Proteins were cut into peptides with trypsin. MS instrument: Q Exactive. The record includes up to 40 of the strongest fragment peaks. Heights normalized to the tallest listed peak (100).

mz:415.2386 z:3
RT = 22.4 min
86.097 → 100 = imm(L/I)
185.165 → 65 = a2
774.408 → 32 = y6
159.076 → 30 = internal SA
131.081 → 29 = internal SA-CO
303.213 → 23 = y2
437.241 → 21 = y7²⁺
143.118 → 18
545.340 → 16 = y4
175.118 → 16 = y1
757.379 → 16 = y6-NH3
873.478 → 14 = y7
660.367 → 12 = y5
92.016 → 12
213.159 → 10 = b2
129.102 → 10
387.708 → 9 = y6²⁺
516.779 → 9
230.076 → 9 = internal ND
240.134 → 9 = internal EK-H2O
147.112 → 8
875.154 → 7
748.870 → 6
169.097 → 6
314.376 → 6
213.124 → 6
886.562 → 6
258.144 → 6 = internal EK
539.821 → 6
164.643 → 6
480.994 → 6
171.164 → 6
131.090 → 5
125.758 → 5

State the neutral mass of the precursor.
In daltons, 1242.694, from (m/z − 1.00728) × 3.

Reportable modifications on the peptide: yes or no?
No reportable modification.

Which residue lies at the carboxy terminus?
Arginine (R)

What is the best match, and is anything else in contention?
LVSAVNDIEKR
Reliability: secure, 99%

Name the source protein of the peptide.
arginine kinase (LOC103508767, A0A3Q0J1H2), residues 276 to 286.

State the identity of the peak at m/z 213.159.
The peak at m/z 213.159 comes from b2, that is, the first 2 residues (LV), charge 1+.

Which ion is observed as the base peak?
For m/z 86.097, the assignment is imm(L/I): the immonium ion of leucine or isoleucine.

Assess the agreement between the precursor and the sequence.
The m/z should be 415.2383 in theory, so the error is +0.6 ppm.